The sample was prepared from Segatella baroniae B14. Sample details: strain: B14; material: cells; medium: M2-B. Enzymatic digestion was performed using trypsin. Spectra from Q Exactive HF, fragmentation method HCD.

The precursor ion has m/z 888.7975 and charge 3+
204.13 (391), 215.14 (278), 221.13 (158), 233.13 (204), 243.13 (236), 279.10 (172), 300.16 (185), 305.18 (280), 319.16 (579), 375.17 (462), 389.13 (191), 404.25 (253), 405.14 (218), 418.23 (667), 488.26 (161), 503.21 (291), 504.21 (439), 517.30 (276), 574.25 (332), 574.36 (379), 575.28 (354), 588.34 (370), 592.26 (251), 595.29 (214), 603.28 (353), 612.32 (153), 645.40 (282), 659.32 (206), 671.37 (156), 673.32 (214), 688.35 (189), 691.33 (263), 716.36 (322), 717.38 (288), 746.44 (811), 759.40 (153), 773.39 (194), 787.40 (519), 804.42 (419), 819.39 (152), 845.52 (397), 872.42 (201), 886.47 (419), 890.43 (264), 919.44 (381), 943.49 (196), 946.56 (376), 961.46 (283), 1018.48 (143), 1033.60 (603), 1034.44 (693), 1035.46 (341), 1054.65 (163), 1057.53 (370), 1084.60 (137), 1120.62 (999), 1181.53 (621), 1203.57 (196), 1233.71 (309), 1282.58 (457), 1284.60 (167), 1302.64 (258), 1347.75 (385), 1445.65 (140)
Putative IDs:
* VGEW[Dioxidation]VIAVGNPYNLSSTVTAGIVSAK: 85%
* none of these: 15%
Mods: dioxidation on W4
Molecular formula: C119H190N30O39
Calculated monoisotopic mass: 2663.3806 Da
Precursor error: -3.7 ppm
Explained intensity: 40%
Protein: Probable periplasmic serine endoprotease DegP-like (htrA, D8DWJ3)
Protein's organism: Segatella baroniae
Neutral mass: 2663.371 Da
Ion assignments:
m/z 305.18: y3
m/z 404.25: y4
m/z 574.36: y6
m/z 746.44: y8
m/z 946.56: y10
m/z 1033.60: y11
m/z 517.30: y11(2+)
m/z 1120.62: y12
m/z 1233.71: y13
m/z 1347.75: y14
m/z 504.21: b4
m/z 603.28: b5
m/z 716.36: b6
m/z 787.40: b7
m/z 886.47: b8
m/z 943.49: b9
m/z 1057.53: b10
m/z 759.40: a7
m/z 375.17: internal NPY
m/z 405.14: internal GEW[Dioxidation]